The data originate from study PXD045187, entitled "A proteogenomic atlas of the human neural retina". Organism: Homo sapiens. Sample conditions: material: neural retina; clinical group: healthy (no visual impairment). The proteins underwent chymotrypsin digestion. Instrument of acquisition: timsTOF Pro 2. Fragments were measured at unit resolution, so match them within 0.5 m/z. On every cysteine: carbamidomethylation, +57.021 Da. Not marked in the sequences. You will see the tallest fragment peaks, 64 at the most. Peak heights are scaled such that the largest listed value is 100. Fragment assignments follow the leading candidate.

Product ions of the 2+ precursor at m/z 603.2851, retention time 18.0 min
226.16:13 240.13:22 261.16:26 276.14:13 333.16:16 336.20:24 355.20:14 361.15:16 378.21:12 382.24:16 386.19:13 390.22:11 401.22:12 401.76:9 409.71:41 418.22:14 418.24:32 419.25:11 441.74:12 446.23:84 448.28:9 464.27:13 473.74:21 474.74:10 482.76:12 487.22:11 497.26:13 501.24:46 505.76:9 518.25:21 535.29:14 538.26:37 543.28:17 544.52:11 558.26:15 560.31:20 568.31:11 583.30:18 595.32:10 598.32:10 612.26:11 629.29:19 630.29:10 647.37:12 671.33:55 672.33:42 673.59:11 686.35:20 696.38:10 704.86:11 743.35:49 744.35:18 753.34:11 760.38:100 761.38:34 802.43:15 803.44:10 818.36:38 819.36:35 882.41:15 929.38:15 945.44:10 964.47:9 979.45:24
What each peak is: 535.29: y4+, 760.38: y6+ +PQ, 945.44: y8+ +AN, 261.16: b2+ +IM(ox), 446.23: b4+ +AN, 543.28: b5+ +P, 671.33: b6+ +Q, 818.36: b7+ +M(ox), 518.25: y4-NH3+, 743.35: y6-NH3+, 929.38: b8-NH3+, 418.24: a4+, 744.35: y6-NH3+ iso1, 761.38: y6+ iso1
Peptide call: IM(ox)ANPQM(ox)QQL [near certain]
PTMs: oxidation on M2 and oxidation on M7
Intensity explained: 39%
Backbone bonds with an ion: 5 of 9
Residues whose order the peaks leave open: I1-M2, A3-N4, Q8-L10